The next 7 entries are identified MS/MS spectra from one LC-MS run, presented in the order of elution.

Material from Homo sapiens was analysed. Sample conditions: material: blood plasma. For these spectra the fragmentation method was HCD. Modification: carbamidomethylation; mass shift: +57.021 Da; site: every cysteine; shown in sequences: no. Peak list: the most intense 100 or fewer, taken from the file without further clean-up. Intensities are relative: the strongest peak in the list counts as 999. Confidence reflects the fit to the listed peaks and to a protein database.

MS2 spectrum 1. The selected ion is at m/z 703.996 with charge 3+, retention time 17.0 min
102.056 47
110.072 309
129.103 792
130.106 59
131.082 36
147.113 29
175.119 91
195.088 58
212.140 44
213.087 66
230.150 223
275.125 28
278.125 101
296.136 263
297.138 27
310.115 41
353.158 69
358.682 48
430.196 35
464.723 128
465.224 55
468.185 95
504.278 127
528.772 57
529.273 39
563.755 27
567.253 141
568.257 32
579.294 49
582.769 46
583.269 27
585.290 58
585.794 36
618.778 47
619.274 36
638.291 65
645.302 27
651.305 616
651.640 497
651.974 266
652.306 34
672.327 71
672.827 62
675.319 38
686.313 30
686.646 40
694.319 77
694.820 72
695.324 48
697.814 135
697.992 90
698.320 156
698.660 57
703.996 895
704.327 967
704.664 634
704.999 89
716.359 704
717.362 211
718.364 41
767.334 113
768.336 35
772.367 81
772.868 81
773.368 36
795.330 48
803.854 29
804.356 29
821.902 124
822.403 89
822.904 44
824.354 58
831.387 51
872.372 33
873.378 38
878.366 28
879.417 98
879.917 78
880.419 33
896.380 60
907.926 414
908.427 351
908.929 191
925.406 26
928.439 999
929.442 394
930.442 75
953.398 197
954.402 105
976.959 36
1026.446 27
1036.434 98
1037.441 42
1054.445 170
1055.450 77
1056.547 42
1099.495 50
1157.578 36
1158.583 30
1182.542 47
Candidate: SAHGN[Deamidated]VAEGETKPDPDVTER
Match confidence: 0.99
Protein's organism: Homo sapiens
Precursor neutral mass: 2108.966 Da
Order not shown by the fragments: S1-A2, P15-D16, V17-E19
Assigned peaks:
immonium E: 102.06
immonium H: 110.07
a2: 131.08
y1: 175.12
int. HG: 195.09
int. TK-H2O: 212.14
int. PD: 213.09
int. TK: 230.15
b6-H2O++: 275.13
b3-H2O: 278.13
b3: 296.14
b3 isotope: 297.14
int. HGN[Deamidated]: 310.12
b4: 353.16
y6++: 358.68
y8++: 464.72
y8++ isotope: 465.22
b5: 468.19
y4: 504.28
y9++: 528.77
y9++ isotope: 529.27
b6: 567.25
b6 isotope: 568.26
y10++: 579.29
b12-H2O++: 582.77
b12-H2O++ isotope: 583.27
b7: 638.29
y18+++: 651.31
y18+++ isotope: 651.64
y18+++ 2nd isotope: 651.97
y18+++ 3rd isotope: 652.31
y12++: 672.33
y12++ isotope: 672.83
b14++: 697.81
precursor-H2O+++: 697.99
precursor-NH3+++: 698.32
precursor-NH3+++ isotope: 698.66
precursor+++: 704.00
precursor+++ isotope: 704.33
precursor+++ 2nd isotope: 704.66
precursor+++ 3rd isotope: 705.00
y6: 716.36
y6 isotope: 717.36
y6 2nd isotope: 718.36
b8: 767.33
b8 isotope: 768.34
y14++: 772.37
y14++ isotope: 772.87
y14++ 2nd isotope: 773.37
b16++: 803.85
b16++ isotope: 804.36
y15++: 821.90
y15++ isotope: 822.40
y15++ 2nd isotope: 822.90
b9: 824.35
y7: 831.39
y16++: 879.42
y16++ isotope: 879.92
y16++ 2nd isotope: 880.42
y17++: 907.93
y17++ isotope: 908.43
y17++ 2nd isotope: 908.93
a10: 925.41
y8: 928.44
y8 isotope: 929.44
y8 2nd isotope: 930.44
b10: 953.40
b10 isotope: 954.40
a11: 1026.45
b11-H2O: 1036.43
b11-H2O isotope: 1037.44
b11: 1054.45
b11 isotope: 1055.45
y10: 1157.58
y10 isotope: 1158.58
b12: 1182.54

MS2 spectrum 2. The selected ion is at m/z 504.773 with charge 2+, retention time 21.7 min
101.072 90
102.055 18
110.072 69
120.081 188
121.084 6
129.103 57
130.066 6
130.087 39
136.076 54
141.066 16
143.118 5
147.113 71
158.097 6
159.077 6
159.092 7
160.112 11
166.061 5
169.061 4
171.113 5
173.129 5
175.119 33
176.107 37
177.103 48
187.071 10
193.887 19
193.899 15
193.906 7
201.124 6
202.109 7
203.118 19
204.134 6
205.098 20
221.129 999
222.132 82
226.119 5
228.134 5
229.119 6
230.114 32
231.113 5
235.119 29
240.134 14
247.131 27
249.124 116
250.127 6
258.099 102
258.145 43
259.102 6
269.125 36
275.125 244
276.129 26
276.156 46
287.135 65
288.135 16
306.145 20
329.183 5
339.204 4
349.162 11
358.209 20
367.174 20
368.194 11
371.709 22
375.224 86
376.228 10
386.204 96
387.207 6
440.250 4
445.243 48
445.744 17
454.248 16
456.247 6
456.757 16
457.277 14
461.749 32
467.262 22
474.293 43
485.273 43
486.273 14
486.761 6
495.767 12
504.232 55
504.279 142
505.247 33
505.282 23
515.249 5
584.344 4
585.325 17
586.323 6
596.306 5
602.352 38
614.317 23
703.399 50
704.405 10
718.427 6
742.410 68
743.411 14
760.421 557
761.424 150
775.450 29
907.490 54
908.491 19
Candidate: TFGTQVVEK
Match confidence: 0.99
Protein's organism: Homo sapiens
Precursor neutral mass: 1007.531 Da
Order not shown by the fragments: none
Assigned peaks:
immonium Q: 101.07
immonium E: 102.06
immonium F: 120.08
immonium F isotope: 121.08
y1-H2O: 129.10
y1-NH3: 130.09
int. GT-H2O: 141.07
y1: 147.11
int. GT: 159.08
int. FG-CO: 177.10
int. VE-CO: 201.12
int. FG: 205.10
a2: 221.13
a2 isotope: 222.13
int. QV: 228.13
int. VE: 229.12
int. TQ: 230.11
b2-H2O: 231.11
b2: 249.12
b2 isotope: 250.13
y2-H2O: 258.15
int. GTQ-H2O: 269.13
y2: 276.16
int. GTQ: 287.14
b3-H2O: 288.14
b3: 306.15
int. TQV: 329.18
y7-H2O++: 371.71
y3: 375.22
y3 isotope: 376.23
int. GTQV: 386.20
int. GTQV isotope: 387.21
y8-H2O++: 445.24
y8-H2O++ isotope: 445.74
y8++: 454.25
int. QVVE: 456.25
y4: 474.29
precursor-H2O++: 495.77
y5-H2O: 584.34
y5-NH3: 585.33
y5-NH3 isotope: 586.32
y5: 602.35
y6: 703.40
y6 isotope: 704.41
y7-H2O: 742.41
y7-H2O isotope: 743.41
y7: 760.42
y7 isotope: 761.42
y8: 907.49
y8 isotope: 908.49

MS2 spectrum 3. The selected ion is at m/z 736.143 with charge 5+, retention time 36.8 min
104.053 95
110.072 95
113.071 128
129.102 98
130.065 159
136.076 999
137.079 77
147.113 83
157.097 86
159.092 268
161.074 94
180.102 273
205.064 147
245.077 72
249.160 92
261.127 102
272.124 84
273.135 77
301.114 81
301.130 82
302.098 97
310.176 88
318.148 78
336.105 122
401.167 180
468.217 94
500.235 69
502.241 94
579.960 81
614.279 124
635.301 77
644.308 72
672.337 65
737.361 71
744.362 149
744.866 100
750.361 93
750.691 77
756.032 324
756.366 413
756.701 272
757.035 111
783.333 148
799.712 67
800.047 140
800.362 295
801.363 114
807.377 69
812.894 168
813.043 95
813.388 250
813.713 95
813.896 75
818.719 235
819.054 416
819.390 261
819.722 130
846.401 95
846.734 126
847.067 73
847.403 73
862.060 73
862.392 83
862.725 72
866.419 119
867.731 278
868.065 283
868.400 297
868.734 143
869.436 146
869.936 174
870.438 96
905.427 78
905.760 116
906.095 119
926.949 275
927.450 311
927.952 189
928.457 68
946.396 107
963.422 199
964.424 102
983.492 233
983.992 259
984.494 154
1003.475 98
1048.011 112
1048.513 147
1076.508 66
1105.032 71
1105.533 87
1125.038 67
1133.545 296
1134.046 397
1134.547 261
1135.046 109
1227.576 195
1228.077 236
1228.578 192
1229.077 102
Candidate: VGDEVNWYLM[Oxidation]GMGNEIDLHTVHFHGHSFQYK
Match confidence: 0.98
Protein's organism: Homo sapiens
Precursor neutral mass: 3675.679 Da
Order not shown by the fragments: V1-G2, T20-V21, H22-F23, G25-H26, S27-Q29
Assigned peaks:
immonium M: 104.05
immonium H: 110.07
a2: 129.10
immonium Y: 136.08
immonium Y isotope: 137.08
y1: 147.11
b2: 157.10
immonium W: 159.09
int. M[Oxidation]G: 205.06
int. DE: 245.08
int. LM[Oxidation]: 261.13
b3: 272.12
int. NW-CO: 273.14
int. GNE: 301.11
int. NW: 301.13
int. GDE: 302.10
y2: 310.18
int. LM[Oxidation]G: 318.15
int. M[Oxidation]GM: 336.11
b4: 401.17
b5: 500.24
y8++: 502.24
y14+++: 579.96
b6: 614.28
y10-H2O++: 635.30
y10++: 644.31
y5: 672.34
y12++: 744.36
y12++ isotope: 744.87
y19+++: 756.03
y19+++ isotope: 756.37
y19+++ 2nd isotope: 756.70
y19+++ 3rd isotope: 757.04
b7-NH3: 783.33
y20+++: 799.71
y20+++ isotope: 800.05
b7: 800.36
b7 isotope: 801.36
y13++: 812.89
y13++ isotope: 813.39
y13++ 2nd isotope: 813.90
y21+++: 818.72
y21+++ isotope: 819.05
y21+++ 2nd isotope: 819.39
y21+++ 3rd isotope: 819.72
y7: 866.42
y22+++: 867.73
y22+++ isotope: 868.07
y22+++ 2nd isotope: 868.40
y22+++ 3rd isotope: 868.73
y14++: 869.44
y14++ isotope: 869.94
y14++ 2nd isotope: 870.44
y23+++: 905.43
y23+++ isotope: 905.76
y23+++ 2nd isotope: 906.10
y15++: 926.95
y15++ isotope: 927.45
y15++ 2nd isotope: 927.95
y15++ 3rd isotope: 928.46
b8-NH3: 946.40
b8: 963.42
b8 isotope: 964.42
y16++: 983.49
y16++ isotope: 983.99
y16++ 2nd isotope: 984.49
y8: 1003.48
y17++: 1048.01
a9: 1048.51
b9: 1076.51
y18++: 1105.03
y18++ isotope: 1105.53
y19++: 1133.55
y19++ isotope: 1134.05
y19++ 2nd isotope: 1134.55
y19++ 3rd isotope: 1135.05
y21++: 1227.58
y21++ isotope: 1228.08
y21++ 2nd isotope: 1228.58
y21++ 3rd isotope: 1229.08

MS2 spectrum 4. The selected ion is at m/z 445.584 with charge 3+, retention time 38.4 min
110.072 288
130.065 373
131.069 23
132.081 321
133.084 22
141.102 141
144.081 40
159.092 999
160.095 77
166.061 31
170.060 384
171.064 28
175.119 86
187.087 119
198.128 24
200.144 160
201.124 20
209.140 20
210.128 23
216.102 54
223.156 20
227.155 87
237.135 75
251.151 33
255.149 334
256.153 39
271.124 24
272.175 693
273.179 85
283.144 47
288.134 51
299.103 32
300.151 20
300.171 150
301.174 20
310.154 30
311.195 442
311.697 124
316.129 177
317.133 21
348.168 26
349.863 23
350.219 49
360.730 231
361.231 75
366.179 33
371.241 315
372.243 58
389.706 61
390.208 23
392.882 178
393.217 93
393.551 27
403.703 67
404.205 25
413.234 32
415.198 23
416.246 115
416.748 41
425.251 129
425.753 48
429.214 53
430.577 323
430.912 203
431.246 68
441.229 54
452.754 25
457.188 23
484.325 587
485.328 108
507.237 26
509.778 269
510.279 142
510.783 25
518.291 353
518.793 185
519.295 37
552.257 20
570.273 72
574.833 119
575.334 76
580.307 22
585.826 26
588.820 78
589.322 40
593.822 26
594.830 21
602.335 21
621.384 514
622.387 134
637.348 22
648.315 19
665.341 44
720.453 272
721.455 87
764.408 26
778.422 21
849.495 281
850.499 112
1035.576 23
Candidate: WLWEVHLVPR
Match confidence: 0.99
Protein's organism: Homo sapiens
Precursor neutral mass: 1333.730 Da
Order not shown by the fragments: none
Assigned peaks:
immonium H: 110.07
immonium W: 159.09
immonium W isotope: 160.10
y1: 175.12
int. VH-CO: 209.14
int. HL-CO: 223.16
int. VH: 237.14
int. HL: 251.15
y2: 272.18
y2 isotope: 273.18
int. WE-CO: 288.13
b2: 300.17
b2 isotope: 301.17
y5++: 311.20
y5++ isotope: 311.70
int. WE: 316.13
int. WE isotope: 317.13
int. EVH-H2O: 348.17
int. VHL: 350.22
y6++: 360.73
y6++ isotope: 361.23
int. EVH: 366.18
y3: 371.24
y3 isotope: 372.24
int. WEV: 415.20
y7-H2O++: 416.25
y7-H2O++ isotope: 416.75
y7++: 425.25
y7++ isotope: 425.75
int. LWE: 429.21
y4: 484.33
y4 isotope: 485.33
y8-NH3++: 509.78
y8-NH3++ isotope: 510.28
y8-NH3++ 2nd isotope: 510.78
y8++: 518.29
y8++ isotope: 518.79
y8++ 2nd isotope: 519.30
int. WEVH: 552.26
y9++: 574.83
y9++ isotope: 575.33
y5: 621.38
y5 isotope: 622.39
y6: 720.45
y6 isotope: 721.46
y7: 849.50
y7 isotope: 850.50
y8: 1035.58

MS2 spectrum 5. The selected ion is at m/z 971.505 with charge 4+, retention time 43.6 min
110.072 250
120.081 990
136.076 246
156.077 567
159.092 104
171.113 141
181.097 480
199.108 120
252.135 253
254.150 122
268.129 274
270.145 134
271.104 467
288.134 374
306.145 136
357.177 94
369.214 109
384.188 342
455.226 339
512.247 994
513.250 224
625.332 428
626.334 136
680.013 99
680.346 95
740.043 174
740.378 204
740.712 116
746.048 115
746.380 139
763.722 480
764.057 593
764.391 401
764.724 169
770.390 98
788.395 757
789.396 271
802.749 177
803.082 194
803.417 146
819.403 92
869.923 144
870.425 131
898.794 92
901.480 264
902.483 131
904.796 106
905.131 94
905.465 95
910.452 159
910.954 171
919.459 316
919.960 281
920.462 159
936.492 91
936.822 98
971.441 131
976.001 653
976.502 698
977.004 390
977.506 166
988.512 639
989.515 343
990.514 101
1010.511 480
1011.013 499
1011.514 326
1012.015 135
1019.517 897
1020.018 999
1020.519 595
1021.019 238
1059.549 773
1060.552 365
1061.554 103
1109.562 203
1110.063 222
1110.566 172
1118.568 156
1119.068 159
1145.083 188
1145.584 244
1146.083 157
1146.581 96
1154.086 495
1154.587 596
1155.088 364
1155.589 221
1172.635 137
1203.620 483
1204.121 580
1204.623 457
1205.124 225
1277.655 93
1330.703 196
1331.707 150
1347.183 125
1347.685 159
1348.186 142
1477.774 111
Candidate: IYGMHSELWGVVHGATVLSPTAVFGTLASLYLGALDH
Match confidence: 0.99
Protein's organism: Homo sapiens
Precursor neutral mass: 3881.991 Da
Order not shown by the fragments: I1-A15, P20-T21, G25-T26
Assigned peaks:
immonium H: 110.07
immonium F: 120.08
immonium Y: 136.08
y1: 156.08
immonium W: 159.09
int. AV: 171.11
int. PT-H2O: 181.10
int. PT: 199.11
int. PTA-H2O: 252.14
int. PTA: 270.15
y2: 271.10
int. FGT-H2O: 288.13
int. FGT: 306.15
int. SPTA: 357.18
int. PTAV: 369.21
y3: 384.19
y4: 455.23
y5: 512.25
y5 isotope: 513.25
y6: 625.33
y6 isotope: 626.33
b19+++: 680.01
b19+++ isotope: 680.35
b21+++: 746.05
b21+++ isotope: 746.38
y7: 788.40
y7 isotope: 789.40
b23+++: 802.75
b23+++ isotope: 803.08
b23+++ 2nd isotope: 803.42
b15++: 819.40
b16++: 869.92
b16++ isotope: 870.43
y8: 901.48
y8 isotope: 902.48
b17-H2O++: 910.45
b17-H2O++ isotope: 910.95
b17++: 919.46
b17++ isotope: 919.96
b17++ 2nd isotope: 920.46
b18++: 976.00
b18++ isotope: 976.50
b18++ 2nd isotope: 977.00
b18++ 3rd isotope: 977.51
y9: 988.51
y9 isotope: 989.52
y9 2nd isotope: 990.51
b19-H2O++: 1010.51
b19-H2O++ isotope: 1011.01
b19-H2O++ 2nd isotope: 1011.51
b19-H2O++ 3rd isotope: 1012.02
b19++: 1019.52
b19++ isotope: 1020.02
b19++ 2nd isotope: 1020.52
b19++ 3rd isotope: 1021.02
y10: 1059.55
y10 isotope: 1060.55
y10 2nd isotope: 1061.55
b21-H2O++: 1109.56
b21-H2O++ isotope: 1110.06
b21-H2O++ 2nd isotope: 1110.57
b21++: 1118.57
b21++ isotope: 1119.07
b22-H2O++: 1145.08
b22-H2O++ isotope: 1145.58
b22-H2O++ 2nd isotope: 1146.08
b22-H2O++ 3rd isotope: 1146.58
b22++: 1154.09
b22++ isotope: 1154.59
b22++ 2nd isotope: 1155.09
b22++ 3rd isotope: 1155.59
y11: 1172.64
b23++: 1203.62
b23++ isotope: 1204.12
b23++ 2nd isotope: 1204.62
b23++ 3rd isotope: 1205.12
y13: 1330.70
y13 isotope: 1331.71
b26-H2O++: 1347.18
b26-H2O++ isotope: 1347.69
b26-H2O++ 2nd isotope: 1348.19
y14: 1477.77

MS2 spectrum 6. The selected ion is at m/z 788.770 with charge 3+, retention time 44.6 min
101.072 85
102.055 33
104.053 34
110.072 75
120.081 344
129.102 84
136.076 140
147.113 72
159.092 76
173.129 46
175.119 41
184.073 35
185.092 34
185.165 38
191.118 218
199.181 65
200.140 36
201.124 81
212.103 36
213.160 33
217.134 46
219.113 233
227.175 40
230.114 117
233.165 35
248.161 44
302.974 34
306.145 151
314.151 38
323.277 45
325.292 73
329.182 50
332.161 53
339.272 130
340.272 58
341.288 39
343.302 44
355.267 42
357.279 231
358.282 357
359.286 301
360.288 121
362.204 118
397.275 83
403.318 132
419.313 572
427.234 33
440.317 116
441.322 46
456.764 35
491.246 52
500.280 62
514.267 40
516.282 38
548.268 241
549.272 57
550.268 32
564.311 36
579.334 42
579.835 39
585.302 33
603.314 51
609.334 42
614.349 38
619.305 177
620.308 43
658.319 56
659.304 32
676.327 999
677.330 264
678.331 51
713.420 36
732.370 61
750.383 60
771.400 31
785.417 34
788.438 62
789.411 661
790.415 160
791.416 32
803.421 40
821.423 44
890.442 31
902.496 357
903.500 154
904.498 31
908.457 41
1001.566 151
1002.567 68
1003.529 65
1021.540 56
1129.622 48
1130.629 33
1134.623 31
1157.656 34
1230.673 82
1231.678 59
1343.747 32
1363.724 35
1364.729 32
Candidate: AFSPFSIASLLTQVLLGAGENTK
Match confidence: 0.99
Protein's organism: Homo sapiens
Precursor neutral mass: 2363.288 Da
Order not shown by the fragments: A1-F2, P4-F5, S6-I7
Assigned peaks:
immonium Q: 101.07
immonium E: 102.06
immonium F: 120.08
y1-H2O: 129.10
y1: 147.11
int. SI-CO: 173.13
int. SP: 185.09
int. VL-CO: 185.17
a2: 191.12
int. LL-CO: 199.18
int. SI: 201.12
int. TQ-H2O: 212.10
int. VL: 213.16
b2: 219.11
int. LL: 227.18
int. TQ: 230.11
y2: 248.16
b3: 306.15
int. FSP-H2O: 314.15
int. TQV: 329.18
int. FSP: 332.16
y3: 362.20
y4: 491.25
int. PFSIA: 516.28
y5: 548.27
y5 isotope: 549.27
b5: 550.27
int. PFSIAS: 603.31
y6: 619.31
y6 isotope: 620.31
y7-H2O: 658.32
y7-NH3: 659.30
y7: 676.33
y7 isotope: 677.33
y7 2nd isotope: 678.33
b7-H2O: 732.37
b7: 750.38
y8-H2O: 771.40
b8: 821.42
b9-H2O: 890.44
y9: 902.50
y9 isotope: 903.50
y9 2nd isotope: 904.50
b9: 908.46
y10: 1001.57
y10 isotope: 1002.57
b10-H2O: 1003.53
b10: 1021.54
y11: 1129.62
y11 isotope: 1130.63
b11: 1134.62
y12: 1230.67
y12 isotope: 1231.68
y13: 1343.75
b13: 1363.72
b13 isotope: 1364.73

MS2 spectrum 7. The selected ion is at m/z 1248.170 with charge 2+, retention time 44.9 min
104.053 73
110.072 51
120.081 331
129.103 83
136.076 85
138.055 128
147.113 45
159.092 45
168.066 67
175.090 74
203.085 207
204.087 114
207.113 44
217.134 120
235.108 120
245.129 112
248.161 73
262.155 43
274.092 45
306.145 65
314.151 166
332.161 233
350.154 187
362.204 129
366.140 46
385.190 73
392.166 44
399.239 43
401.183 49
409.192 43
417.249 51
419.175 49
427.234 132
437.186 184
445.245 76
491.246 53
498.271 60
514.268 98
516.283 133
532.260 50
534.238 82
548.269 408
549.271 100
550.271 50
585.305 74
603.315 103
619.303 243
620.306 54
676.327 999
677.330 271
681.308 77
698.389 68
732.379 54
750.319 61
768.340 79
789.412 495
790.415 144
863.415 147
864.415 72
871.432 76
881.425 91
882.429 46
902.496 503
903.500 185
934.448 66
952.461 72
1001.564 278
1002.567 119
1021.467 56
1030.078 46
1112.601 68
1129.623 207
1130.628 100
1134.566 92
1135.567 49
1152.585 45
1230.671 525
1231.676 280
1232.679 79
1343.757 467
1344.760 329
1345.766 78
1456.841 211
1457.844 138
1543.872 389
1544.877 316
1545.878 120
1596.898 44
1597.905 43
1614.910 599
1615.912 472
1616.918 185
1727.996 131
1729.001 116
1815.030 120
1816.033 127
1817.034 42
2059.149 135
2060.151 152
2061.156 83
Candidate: MAFSPFSIASLLTQVLLGAGENTK
Match confidence: 0.99
Protein's organism: Homo sapiens
Precursor neutral mass: 2494.325 Da
Order not shown by the fragments: M1-A2
Assigned peaks:
immonium M: 104.05
immonium F: 120.08
y1-H2O: 129.10
y1: 147.11
a2: 175.09
b2: 203.09
int. FS-CO: 207.11
int. PF-CO: 217.13
int. FS: 235.11
int. PF: 245.13
y2: 248.16
int. AFS: 306.15
int. FSP-H2O: 314.15
int. FSP: 332.16
b3: 350.15
y3: 362.20
a4: 409.19
b4-H2O: 419.18
b4: 437.19
int. PFSI: 445.25
y4: 491.25
int. PFSIA: 516.28
b5: 534.24
y5: 548.27
y5 isotope: 549.27
y5 2nd isotope: 550.27
int. PFSIAS: 603.32
y6: 619.30
y6 isotope: 620.31
y7: 676.33
y7 isotope: 677.33
b6: 681.31
b7: 768.34
y8: 789.41
y8 isotope: 790.42
b8-H2O: 863.42
b8-H2O isotope: 864.42
b8: 881.43
b8 isotope: 882.43
y9: 902.50
y9 isotope: 903.50
b9-H2O: 934.45
b9: 952.46
y10: 1001.56
y10 isotope: 1002.57
y20++: 1030.08
y11-NH3: 1112.60
y11: 1129.62
y11 isotope: 1130.63
b11-H2O: 1134.57
b11-H2O isotope: 1135.57
b11: 1152.59
y12: 1230.67
y12 isotope: 1231.68
y12 2nd isotope: 1232.68
y13: 1343.76
y13 isotope: 1344.76
y13 2nd isotope: 1345.77
y14: 1456.84
y14 isotope: 1457.84
y15: 1543.87
y15 isotope: 1544.88
y15 2nd isotope: 1545.88
y16-H2O: 1596.90
y16-H2O isotope: 1597.91
y16: 1614.91
y16 isotope: 1615.91
y16 2nd isotope: 1616.92
y17: 1728.00
y17 isotope: 1729.00
y18: 1815.03
y18 isotope: 1816.03
y18 2nd isotope: 1817.03
y20: 2059.15
y20 isotope: 2060.15
y20 2nd isotope: 2061.16